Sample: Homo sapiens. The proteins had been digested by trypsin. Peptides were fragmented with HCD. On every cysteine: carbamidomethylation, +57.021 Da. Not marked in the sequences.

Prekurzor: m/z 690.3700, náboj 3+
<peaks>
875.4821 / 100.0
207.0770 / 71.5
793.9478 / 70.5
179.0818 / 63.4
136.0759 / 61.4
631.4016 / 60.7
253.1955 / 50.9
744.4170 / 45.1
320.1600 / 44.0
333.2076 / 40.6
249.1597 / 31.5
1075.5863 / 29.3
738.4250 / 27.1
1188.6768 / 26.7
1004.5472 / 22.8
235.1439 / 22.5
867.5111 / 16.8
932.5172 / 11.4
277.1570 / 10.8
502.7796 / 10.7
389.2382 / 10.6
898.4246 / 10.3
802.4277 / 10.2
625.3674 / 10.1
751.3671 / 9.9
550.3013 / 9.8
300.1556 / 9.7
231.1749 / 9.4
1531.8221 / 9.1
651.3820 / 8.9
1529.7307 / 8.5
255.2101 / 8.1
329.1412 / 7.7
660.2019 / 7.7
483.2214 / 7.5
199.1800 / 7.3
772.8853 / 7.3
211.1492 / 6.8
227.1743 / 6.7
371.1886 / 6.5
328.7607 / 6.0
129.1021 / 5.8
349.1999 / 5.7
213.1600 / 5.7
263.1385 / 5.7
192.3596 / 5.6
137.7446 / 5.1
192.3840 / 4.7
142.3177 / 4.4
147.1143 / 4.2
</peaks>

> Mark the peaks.
ion	m/z
y1	147.1143
y3	389.2382
y5	625.3674
y8	1004.5472
y8++	502.7796
y9	1075.5863
y10	1188.6768
y11++	651.3820
y13++	744.4170
y14++	793.9478
y15++	875.4821
b1	207.0770
b2	320.1600
b3	483.2214
y1-H2O	129.1021
a1	179.0818
int IL-CO	199.1800
int VL	213.1600
int IL	227.1743
int YV-CO	235.1439
int IY-CO	249.1597
int YV	263.1385
int IY	277.1570
int ADI	300.1556
immonium Y	136.0759

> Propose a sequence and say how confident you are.
(+43.01)-YIYVADILAHEIHVLEK
Probability correct: 0.90